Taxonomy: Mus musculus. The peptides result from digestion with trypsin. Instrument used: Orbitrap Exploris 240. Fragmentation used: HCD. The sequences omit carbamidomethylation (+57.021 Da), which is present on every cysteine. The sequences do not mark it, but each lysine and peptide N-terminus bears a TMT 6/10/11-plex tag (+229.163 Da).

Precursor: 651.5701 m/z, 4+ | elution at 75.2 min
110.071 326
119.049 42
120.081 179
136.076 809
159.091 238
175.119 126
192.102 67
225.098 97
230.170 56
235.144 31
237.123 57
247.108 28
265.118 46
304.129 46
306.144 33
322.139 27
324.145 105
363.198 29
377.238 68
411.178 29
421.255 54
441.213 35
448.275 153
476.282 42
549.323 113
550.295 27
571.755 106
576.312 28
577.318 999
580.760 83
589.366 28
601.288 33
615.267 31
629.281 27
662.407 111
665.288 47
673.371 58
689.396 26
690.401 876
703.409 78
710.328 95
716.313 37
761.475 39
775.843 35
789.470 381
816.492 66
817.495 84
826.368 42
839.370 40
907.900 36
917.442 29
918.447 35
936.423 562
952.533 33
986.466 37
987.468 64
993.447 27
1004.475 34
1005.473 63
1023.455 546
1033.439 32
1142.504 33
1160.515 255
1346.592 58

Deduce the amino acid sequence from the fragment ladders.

Given a precursor m/z of 651.5701 and a charge of 4+, the neutral mass equals 2602.251 Da.

y ladder from the C-terminus, baseline water + proton = 19.018:
y1 175.119: +156.101 = R
y3 421.255: +246.136 = maybe F + V; order not shown
y4 550.295: +129.040 = E
y5 710.328: +160.033 = C(+57.02)
y6 839.370: +129.042 = E
y7 936.423: +97.053 = P
y8 1023.455: +87.032 = S
y9 1160.515: +137.060 = H
y10 1346.592: +186.077 = W
Delta (MH+ - last y): 1256.67 = an unread stretch

b ions, from the N-terminus, starting at a proton (1.007):
b1 377.238: +376.231 = F with the terminal +229.16
b2 448.275: +71.037 = A
b3 577.318: +129.043 = E
b4 690.401: +113.083 = L/I
b5 789.470: +99.069 = V
b6 952.533: +163.063 = Y

The complement of y 1346.592 lies 305.14 from b 952.533: an unread stretch

Together the steps give FAELVY<gap 305.14>WHSPECE<gap 246.136>R, with each open stretch written as its mass. Mass does not tell L from I, so L stands for either.

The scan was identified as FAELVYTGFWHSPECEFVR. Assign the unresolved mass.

Gap 305.14 -> TGF (305.138)
Gap 246.136 -> FV (246.137)
Whole peptide: calculated 2602.252 Da, measured 2602.251.

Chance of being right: 99%
Peak identities: 110.07: immonium H | 120.08: immonium F | 136.08: immonium Y | 159.09: immonium W | 175.12: y1 | 225.10: internal HS | 230.17: intact tag | 237.12: internal YT-28 | 247.11: internal YT-18 | 265.12: internal YT | 304.13: internal YTG-18 | 306.14: internal TGF | 322.14: internal YTG | 324.15: internal WH | 377.24: b1 | 411.18: internal WHS | 421.26: y3 | 448.28: b2 | 549.32: a3 | 550.30: y4 | 571.76: y9-18^2+ | 577.32: b3 | 580.76: y9^2+ | 662.41: a4 | 665.29: y10-17^2+ | 690.40: b4 | 710.33: y5 | 761.48: a5 | 775.84: y12^2+ | 789.47: b5 | 826.37: y13^2+ | 839.37: y6 | 907.90: y14^2+ | 936.42: y7 | 952.53: b6 | 1023.46: y8 | 1142.50: y9-18 | 1160.52: y9 | 1346.59: y10